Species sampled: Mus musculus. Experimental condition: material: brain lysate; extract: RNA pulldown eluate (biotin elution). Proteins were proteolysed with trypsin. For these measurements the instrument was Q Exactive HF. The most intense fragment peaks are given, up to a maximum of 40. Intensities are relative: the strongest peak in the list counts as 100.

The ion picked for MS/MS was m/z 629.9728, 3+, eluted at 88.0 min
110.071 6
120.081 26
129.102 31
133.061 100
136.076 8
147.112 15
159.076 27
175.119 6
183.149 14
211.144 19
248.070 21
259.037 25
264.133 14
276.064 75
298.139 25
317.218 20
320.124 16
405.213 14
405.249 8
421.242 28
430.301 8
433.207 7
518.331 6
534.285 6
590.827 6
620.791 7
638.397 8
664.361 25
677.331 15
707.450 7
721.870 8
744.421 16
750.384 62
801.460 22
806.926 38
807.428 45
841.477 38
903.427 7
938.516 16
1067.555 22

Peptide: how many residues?
16 residues in total.

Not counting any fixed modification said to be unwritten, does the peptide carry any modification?
Yes, the peptide is modified: carbamidomethylation on C2.

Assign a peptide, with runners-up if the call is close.
DC[Carbamidomethyl]LGDFIEHYAHLGLK
Probability correct: 99%

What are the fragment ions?
- y1, 147.112
- y3, 317.218
- y4, 430.301
- y6, 638.397
- y7, 801.460
- y8, 938.516
- y9, 1067.555
- y9^2, 534.285
- y10^2, 590.827
- y11^2, 664.361
- y12^2, 721.870
- y13^2, 750.384
- y14^2, 806.926
- b2, 276.064
- y1-H2O, 129.102
- a2, 248.070
- internal GDF, 320.124
- internal LGDF, 433.207
- immonium H, 110.071
- immonium F, 120.081
- immonium Y, 136.076
- y14^2 isotope, 807.428

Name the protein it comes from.
Purine-rich element-binding protein gamma (Purg, Q8R4E6), residues 120 to 135.

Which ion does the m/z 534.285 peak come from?
Peak at m/z 534.285, assigned y9^2: the last 9 residues (EHYAHLGLK), charge 2+.

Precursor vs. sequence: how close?
Theory gives m/z 629.9734; the error is then -1.0 ppm.

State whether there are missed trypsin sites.
Count: 0.